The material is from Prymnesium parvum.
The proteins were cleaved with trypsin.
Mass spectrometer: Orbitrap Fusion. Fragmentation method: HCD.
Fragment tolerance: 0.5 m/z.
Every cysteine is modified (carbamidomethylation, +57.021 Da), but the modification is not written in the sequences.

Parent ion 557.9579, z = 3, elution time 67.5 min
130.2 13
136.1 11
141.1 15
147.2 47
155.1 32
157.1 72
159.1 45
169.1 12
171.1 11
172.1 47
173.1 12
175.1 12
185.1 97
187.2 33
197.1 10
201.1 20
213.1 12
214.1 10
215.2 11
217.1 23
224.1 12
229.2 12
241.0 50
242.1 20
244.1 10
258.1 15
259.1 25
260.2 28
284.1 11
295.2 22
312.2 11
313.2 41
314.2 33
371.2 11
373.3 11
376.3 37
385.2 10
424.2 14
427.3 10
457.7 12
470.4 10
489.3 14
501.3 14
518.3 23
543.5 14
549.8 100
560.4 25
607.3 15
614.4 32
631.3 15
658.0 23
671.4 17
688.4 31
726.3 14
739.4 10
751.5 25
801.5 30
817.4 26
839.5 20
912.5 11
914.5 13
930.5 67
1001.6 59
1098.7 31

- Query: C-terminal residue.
  Lysine, symbol K.

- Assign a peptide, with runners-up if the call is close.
  #1 GNSVTDPSYHAGILLK (0.99)

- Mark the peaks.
  549.8 = y10^2, 1001.6 = y9, 147.2 = y1, 172.1 = b2, 376.3 = y7^2, 187.2 = y3^2, 155.1 = b2-17, 614.4 = y6, 1098.7 = y10, 260.2 = y2, 259.1 = b3, 751.5 = y7, 658.0 = y12^2, 671.4 = b7, 607.3 = y11^2, 543.5 = y5, 501.3 = y9^2 or y14^3, 914.5 = y8, 457.7 = y8^2, 373.3 = y3, 136.1 = Imm-Y

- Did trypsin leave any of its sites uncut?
  It has none.

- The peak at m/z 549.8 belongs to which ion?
  That peak, m/z 549.8, is y10^2: the last 10 residues (PSYHAGILLK), charge 2+.